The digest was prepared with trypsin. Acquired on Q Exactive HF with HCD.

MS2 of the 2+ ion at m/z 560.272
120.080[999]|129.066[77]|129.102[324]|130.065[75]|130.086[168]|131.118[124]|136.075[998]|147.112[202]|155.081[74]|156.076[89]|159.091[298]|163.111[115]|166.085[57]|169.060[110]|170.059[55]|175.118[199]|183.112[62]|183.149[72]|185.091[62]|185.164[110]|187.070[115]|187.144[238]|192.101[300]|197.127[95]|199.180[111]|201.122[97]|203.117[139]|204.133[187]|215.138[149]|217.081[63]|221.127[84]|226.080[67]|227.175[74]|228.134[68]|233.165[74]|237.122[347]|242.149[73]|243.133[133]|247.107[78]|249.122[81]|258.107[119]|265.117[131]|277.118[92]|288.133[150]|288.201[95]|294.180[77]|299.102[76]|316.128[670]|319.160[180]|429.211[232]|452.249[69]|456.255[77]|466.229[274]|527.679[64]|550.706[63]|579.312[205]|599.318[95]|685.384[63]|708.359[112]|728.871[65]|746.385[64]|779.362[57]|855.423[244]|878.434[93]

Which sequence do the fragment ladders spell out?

The 2+ precursor at m/z 560.272 corresponds to a neutral mass of 1118.529 Da.

Start at 19.018 (water plus a proton) and follow the y series from the C-terminus:
y1 147.112: +128.094 = K
y2 204.133: +57.021 = G
y3 319.160: +115.027 = D
y4 466.229: +147.069 = F
y5 579.312: +113.083 = L/I
y6 708.359: +129.047 = E
y7 855.423: +147.064 = F
What is left from the last y ion to MH+: 264.11 = maybe T + Y; order not shown

Partial sequence: {264.11}FELFDGK. L stands for leucine or isoleucine, which have the same mass.

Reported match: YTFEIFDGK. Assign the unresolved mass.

264.11: YT, 264.111 by calculation
Total: 1118.528 Da calculated, 1118.529 Da from the precursor.

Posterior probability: 0.99
Assignments:
immonium F	120.080
y1-H2O	129.102
y1-NH3	130.086
immonium Y	136.075
y1	147.112
y2	204.133
internal EI-CO	215.138
internal TF-CO	221.127
a2	237.122
internal EI	243.133
b2-H2O	247.107
internal TF	249.122
b2	265.117
internal FE	277.118
y3	319.160
y4	466.229
y5	579.312
y6	708.359
y7	855.423